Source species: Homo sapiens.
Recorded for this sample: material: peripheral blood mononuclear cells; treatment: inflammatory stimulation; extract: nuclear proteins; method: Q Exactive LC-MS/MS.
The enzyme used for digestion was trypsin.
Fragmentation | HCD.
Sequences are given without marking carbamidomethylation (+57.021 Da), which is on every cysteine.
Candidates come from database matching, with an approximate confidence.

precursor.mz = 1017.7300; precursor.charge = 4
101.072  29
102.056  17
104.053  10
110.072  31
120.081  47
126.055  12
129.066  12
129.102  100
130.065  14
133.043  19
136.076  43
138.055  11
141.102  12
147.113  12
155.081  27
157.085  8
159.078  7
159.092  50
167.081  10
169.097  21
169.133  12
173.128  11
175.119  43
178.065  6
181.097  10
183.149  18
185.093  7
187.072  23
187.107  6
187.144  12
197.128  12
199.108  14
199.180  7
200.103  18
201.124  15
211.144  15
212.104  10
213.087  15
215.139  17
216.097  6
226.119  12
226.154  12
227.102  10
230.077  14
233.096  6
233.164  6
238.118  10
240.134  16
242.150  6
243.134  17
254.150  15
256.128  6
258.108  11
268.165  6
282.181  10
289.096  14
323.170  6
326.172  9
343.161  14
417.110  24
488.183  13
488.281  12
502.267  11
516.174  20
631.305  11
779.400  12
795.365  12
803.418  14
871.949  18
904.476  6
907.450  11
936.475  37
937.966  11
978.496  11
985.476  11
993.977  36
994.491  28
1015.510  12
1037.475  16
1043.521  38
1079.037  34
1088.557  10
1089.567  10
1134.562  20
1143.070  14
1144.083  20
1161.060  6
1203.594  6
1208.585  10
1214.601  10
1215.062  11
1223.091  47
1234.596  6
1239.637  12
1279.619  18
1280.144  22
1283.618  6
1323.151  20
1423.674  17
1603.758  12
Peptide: MEKLEGYWGEAQSLCQAVDEHLRETQAQYQALER picked at isotope +1
Certainty: 80%
Also possible: MEKLEGYWGEAQ(+0.98)SLCQAVDEHLRETQAQYQALER 10%
A deamidated peptide is hard to tell from a heavier isotope of the unmodified one.
From protein: Neurabin-2 (PPP1R9B, Q96SB3) | Location: 720-753 | Taxon: Homo sapiens | Neutral mass: 4066.891 Da (M+1 peak)
What each peak is (first sequence): y1+ at 175.119, y4+ at 488.281, y6+ at 779.400, y7+ at 907.450, y8+ at 978.496, y13++ at 803.418, y14++ at 871.949, y15++ at 936.475, y16++ at 993.977, y17++ at 1043.521, y18++ at 1079.037, y19++ at 1143.070, y20++ at 1223.091, y21++ at 1279.619, y22++ at 1323.151, b4+ at 502.267, b5+ at 631.305, b8+ at 1037.475, y9-H2O+ at 1088.557, y16-NH3++ at 985.476, y19-NH3++ at 1134.562, a2+ at 233.096, internal-GEA at 258.108, imm Q at 101.072, imm E at 102.056, imm M at 104.053, imm H at 110.072, imm C(cam) at 133.043, imm Y at 136.076, imm W at 159.092, y9-H2O+ 13C at 1089.567